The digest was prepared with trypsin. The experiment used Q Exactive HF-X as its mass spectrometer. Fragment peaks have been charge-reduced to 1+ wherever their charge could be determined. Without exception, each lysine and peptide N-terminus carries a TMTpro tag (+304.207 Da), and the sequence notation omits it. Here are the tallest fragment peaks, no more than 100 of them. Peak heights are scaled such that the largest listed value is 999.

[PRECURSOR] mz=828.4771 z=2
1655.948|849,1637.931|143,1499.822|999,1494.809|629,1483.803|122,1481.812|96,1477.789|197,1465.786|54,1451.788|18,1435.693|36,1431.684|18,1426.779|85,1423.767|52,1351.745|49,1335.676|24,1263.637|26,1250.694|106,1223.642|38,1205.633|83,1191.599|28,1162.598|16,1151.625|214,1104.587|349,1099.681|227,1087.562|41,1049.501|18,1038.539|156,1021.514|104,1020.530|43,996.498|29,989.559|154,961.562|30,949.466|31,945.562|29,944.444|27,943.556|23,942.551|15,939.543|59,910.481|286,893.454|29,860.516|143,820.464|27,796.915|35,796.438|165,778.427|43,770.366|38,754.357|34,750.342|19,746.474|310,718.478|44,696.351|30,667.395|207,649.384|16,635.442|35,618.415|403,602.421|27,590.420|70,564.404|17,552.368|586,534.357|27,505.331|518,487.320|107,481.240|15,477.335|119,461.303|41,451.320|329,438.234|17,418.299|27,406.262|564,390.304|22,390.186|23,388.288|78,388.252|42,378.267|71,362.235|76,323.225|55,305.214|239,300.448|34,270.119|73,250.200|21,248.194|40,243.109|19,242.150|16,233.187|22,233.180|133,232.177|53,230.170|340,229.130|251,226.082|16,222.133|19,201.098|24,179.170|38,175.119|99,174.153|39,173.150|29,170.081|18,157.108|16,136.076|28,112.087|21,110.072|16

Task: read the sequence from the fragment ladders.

The precursor sits at m/z 828.4771 with charge 2+, so the neutral mass is 1654.940 Da.

Stepping through the y ions from the C-terminus, beginning from water plus a proton (19.018):
y1 451.320: +432.302 = K(+304.21)
y2 552.368: +101.048 = T
y3 667.395: +115.027 = D
y4 796.438: +129.043 = E
y5 910.481: +114.043 = N
y6 1038.539: +128.058 = Q
y7 1151.625: +113.086 = L/I
y8 1250.694: +99.069 = V
Last y ion to whole peptide (MH+): 405.25 = T with the terminal +304.21

b series (read from the N-terminus; start 1.007, a proton):
b1 406.262: +405.255 = T with the terminal +304.21
b2 505.331: +99.069 = V
b3 618.415: +113.084 = L/I
b4 746.474: +128.059 = Q
b5 860.516: +114.042 = N
b6 989.559: +129.043 = E
b7 1104.587: +115.028 = D
b8 1205.633: +101.046 = T
How far from the last b ion to MH+ minus water? 432.30 = K(+304.21)

This spectrum was matched to TVLQNEDTK, which has a computed mass of 1654.939 Da. Telling L from I takes more than these masses.

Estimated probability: 99%
Labelled peaks:
* 451.320 = y1
* 552.368 = y2
* 667.395 = y3
* 796.438 = y4
* 910.481 = y5
* 1038.539 = y6
* 1151.625 = y7
* 1250.694 = y8
* 406.262 = b1
* 505.331 = b2
* 618.415 = b3
* 746.474 = b4
* 860.516 = b5
* 989.559 = b6
* 1104.587 = b7
* 1205.633 = b8
* 534.357 = y2-H2O
* 649.384 = y3-H2O
* 778.427 = y4-H2O
* 893.454 = y5-NH3
* 1020.530 = y6-H2O
* 1021.514 = y6-NH3
* 487.320 = b2-H2O
* 1087.562 = b7-NH3
* 378.267 = a1
* 477.335 = a2
* 590.420 = a3
* 718.478 = a4
* 961.562 = a6
* 1655.948 = parent
* 242.150 = int LQ
* 243.109 = int QN
* 305.214 = intact tag